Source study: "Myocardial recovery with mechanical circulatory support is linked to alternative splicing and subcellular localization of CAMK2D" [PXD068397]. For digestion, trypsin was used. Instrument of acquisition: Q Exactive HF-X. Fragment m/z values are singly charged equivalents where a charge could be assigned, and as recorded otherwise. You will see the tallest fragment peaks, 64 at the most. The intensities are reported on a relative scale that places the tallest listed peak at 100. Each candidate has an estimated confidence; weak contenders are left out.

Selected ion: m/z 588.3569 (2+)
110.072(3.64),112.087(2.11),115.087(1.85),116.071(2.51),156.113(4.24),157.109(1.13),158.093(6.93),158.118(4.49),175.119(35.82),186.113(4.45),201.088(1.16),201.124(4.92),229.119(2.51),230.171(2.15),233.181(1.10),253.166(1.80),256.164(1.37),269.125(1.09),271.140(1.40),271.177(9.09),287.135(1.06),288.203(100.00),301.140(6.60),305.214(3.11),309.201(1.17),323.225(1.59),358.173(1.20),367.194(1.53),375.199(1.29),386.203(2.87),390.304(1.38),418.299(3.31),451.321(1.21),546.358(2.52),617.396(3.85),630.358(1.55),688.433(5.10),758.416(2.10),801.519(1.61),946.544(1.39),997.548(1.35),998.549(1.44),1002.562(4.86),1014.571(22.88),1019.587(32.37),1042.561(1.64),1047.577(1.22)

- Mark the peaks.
  y1 (175.12) | y3 (375.20) | y6 (630.36) | y7 (758.42) | b1 (418.30) | b2 (546.36) | b3 (617.40) | b4 (688.43) | b5 (801.52) | y1-H2O (157.11) | y1-NH3 (158.09) | y2-NH3 (287.14) | y3-NH3 (358.17) | a1 (390.30) | internal-AAL (256.16) | internal-QAA (271.14) | Imm-R-NH3 (112.09) | tag ion (305.21)

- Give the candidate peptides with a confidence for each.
  (tmtpro)-LQAALAER
Match confidence: very strong, 99%
Next best: none found

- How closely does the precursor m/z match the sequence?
  The m/z calculates to 588.3570, so the error is -0.2 ppm.

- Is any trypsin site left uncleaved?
  No.

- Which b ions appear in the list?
  b1, b2, b3, b4 and b5.